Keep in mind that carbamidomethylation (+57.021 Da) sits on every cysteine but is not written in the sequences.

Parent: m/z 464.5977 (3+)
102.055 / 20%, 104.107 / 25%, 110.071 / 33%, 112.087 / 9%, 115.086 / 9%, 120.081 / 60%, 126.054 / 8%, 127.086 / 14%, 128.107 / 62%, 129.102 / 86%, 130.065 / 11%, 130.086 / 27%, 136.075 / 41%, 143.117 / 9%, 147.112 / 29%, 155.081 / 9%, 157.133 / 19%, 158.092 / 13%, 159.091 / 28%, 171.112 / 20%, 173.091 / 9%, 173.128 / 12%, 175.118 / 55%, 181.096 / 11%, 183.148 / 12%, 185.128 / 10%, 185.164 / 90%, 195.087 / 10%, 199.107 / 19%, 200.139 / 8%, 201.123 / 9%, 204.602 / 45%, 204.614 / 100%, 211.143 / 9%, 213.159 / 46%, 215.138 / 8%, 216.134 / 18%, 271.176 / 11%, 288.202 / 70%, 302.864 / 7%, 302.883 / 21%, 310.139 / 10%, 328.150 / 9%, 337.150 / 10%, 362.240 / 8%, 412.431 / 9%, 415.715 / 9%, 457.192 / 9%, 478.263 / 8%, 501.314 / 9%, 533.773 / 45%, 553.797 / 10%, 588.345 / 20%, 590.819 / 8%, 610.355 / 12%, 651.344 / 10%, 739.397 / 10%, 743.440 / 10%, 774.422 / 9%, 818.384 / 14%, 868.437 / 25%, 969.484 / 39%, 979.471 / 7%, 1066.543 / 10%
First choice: LVLPTEEFTSKK - 99%
Formula: C64H106N14O20
Calculated mass: 1390.7708 Da
Precursor error: +0.4 ppm
Explained intensity: 38%
Backbone bonds with an ion: 8 of 11
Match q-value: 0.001
Measured neutral mass: 1390.771 Da
Fragment ions:
- 147.112: y1 +K
- 362.240: y3 +SK
- 610.355: y5 +FT
- 739.397: y6 +E
- 868.437: y7 +E
- 969.484: y8 +T
- 1066.543: y9 +P
- 533.773: y9++
- 213.159: b2 +LV
- 129.102: y1-H2O
- 130.086: y1-NH3
- 185.164: a2
- 310.139: internal PTE-H2O
- 328.150: internal PTE
- 457.192: internal PTEE
- 102.055: imm E
- 120.081: imm F

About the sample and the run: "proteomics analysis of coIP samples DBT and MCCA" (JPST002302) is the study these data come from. The sample under study is from Mus musculus. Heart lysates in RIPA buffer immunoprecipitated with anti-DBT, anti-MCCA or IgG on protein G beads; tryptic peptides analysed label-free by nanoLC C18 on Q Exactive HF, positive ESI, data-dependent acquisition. Sample details: treatment: anti-MCCA antibody pull-down. Proteolytic enzyme: trypsin. Acquired with HCD fragmentation.